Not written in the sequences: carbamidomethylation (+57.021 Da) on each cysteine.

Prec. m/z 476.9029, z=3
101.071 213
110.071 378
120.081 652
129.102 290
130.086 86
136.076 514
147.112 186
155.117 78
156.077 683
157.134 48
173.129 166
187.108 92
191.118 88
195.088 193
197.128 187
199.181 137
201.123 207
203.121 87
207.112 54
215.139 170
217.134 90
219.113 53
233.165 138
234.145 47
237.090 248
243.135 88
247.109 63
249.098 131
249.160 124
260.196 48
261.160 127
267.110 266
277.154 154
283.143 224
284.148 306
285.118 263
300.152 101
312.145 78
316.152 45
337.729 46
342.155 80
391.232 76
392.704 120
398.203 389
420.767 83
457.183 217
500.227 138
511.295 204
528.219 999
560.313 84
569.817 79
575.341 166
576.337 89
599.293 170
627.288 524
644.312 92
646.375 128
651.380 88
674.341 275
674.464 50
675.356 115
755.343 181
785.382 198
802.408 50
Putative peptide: GHFDAVQYLLEH
Probability: 0.99
PTMs: none
Precursor error: +2.5 ppm
Measured neutral mass: 1427.687 Da
Residues the ladder does not order: G1-H2, Y8-L9
Fragment ions: 156.077 y1 | 285.118 y2 | 398.203 y3 | 802.408 y6 | 195.088 b2 | 342.155 b3 | 457.183 b4 | 528.219 b5 | 627.288 b6 | 755.343 b7 | 267.110 y2-H2O | 785.382 y6-NH3 | 392.704 y6-H2O 2+ | 500.227 a5 | 599.293 a6 | 215.139 int LE-CO | 243.135 int LE | 249.160 int YL-CO | 277.154 int YL | 101.071 imm Q | 110.071 imm H | 120.081 imm F | 136.076 imm Y

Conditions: Sample conditions: run type: standard; material: synthetic tryptic peptide pool. MS instrument: Orbitrap Fusion ETD | fragmentation: HCD. The peptides are synthetic standards.